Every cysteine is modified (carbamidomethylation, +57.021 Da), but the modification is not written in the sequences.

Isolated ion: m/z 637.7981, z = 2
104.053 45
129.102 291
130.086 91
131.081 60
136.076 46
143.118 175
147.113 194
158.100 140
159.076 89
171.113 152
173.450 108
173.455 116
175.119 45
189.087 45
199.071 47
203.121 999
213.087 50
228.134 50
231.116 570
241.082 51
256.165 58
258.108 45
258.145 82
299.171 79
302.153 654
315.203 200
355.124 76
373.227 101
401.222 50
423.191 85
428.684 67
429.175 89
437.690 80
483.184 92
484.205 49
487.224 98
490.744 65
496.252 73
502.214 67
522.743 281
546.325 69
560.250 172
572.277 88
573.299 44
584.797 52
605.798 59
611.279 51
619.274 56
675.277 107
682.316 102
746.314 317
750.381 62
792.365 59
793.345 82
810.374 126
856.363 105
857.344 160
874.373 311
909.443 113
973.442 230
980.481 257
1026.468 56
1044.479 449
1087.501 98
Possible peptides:
1. MVAVQADHM[Oxidation]EK (prob. 99%)
Modified residues: oxidation on M9
Chemical formula: C52H87N15O18S2
Bonds covered: 9 of 10
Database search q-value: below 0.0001
Protein: Periplasmic protein (SMUL_0737, A0AA86AJU7)
Species: Sulfurospirillum multivorans
Measured neutral mass: 1273.582 Da
Stretches of unproven order: M9-E10
Ions assigned:
147.113 y1
423.191 y3
560.250 y4
675.277 y5
746.314 y6
874.373 y7
437.690 y7 2+
973.442 y8
487.224 y8 2+
1044.479 y9
522.743 y9 2+
572.277 y10 2+
231.116 b2
302.153 b3
401.222 b4
129.102 y1-H2O
130.086 y1-NH3
258.145 y2-H2O
496.252 y4-CH4SO
611.279 y5-CH4SO
682.316 y6-CH4SO
810.374 y7-CH4SO
856.363 y7-H2O
857.344 y7-NH3
428.684 y7-H2O 2+
429.175 y7-NH3 2+
909.443 y8-CH4SO
980.481 y9-CH4SO
1026.468 y9-H2O
490.744 y9-CH4SO 2+
203.121 a2
373.227 a4
605.798 prec-CH4SO 2+
143.118 VA-CO internal
171.113 VA internal
228.134 VQ internal
299.171 AVQ internal
104.053 imm M

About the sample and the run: The study's record names Sulfurospirillum multivorans and Sulfurospirillum cavolei NBRC 109482. The sample: material: cells; extract: crude extract, short SDS gel cleanup. The proteins were cleaved with trypsin. Peptides were fragmented with HCD and the spectra were recorded on Orbitrap Fusion.